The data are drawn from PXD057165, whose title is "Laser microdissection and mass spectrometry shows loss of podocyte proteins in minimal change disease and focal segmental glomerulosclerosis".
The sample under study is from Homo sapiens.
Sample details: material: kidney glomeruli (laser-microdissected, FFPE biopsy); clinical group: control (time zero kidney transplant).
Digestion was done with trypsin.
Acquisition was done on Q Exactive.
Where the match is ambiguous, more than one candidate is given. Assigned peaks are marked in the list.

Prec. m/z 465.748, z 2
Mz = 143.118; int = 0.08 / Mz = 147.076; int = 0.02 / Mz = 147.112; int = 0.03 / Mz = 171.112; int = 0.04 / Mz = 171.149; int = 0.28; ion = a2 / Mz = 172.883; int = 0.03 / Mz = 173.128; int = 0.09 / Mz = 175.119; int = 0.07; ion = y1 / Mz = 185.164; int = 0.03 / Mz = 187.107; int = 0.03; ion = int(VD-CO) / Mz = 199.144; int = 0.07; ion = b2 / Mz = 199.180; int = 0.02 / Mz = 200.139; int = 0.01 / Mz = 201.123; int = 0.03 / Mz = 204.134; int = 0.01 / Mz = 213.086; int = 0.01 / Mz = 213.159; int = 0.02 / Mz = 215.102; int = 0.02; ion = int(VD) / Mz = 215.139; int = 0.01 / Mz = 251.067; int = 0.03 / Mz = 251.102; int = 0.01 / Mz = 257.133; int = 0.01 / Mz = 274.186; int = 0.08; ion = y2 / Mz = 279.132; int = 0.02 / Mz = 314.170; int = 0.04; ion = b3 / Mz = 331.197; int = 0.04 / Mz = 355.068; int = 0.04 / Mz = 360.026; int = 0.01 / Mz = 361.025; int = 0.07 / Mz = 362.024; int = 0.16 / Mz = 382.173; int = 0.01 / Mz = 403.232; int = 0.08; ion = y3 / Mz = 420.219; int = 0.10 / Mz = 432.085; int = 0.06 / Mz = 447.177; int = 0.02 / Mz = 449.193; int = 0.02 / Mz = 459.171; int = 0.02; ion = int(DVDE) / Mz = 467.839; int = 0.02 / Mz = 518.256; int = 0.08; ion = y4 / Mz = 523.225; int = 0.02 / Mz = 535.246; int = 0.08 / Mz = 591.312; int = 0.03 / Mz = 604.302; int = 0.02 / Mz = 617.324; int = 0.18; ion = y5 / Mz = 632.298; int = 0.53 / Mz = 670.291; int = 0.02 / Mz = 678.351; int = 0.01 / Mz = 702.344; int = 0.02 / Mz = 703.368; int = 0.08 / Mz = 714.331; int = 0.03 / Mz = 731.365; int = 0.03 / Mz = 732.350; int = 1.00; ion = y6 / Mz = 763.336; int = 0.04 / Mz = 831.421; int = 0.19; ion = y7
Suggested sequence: VVDVDEVR (confident, 99%)
Mods: none; Formula: C39H67N11O15; Monoisotopic mass: 929.4818 Da; Intensity explained: 52%; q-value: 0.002; Termini: one end was not made by the enzyme; Residues whose order the peaks leave open: none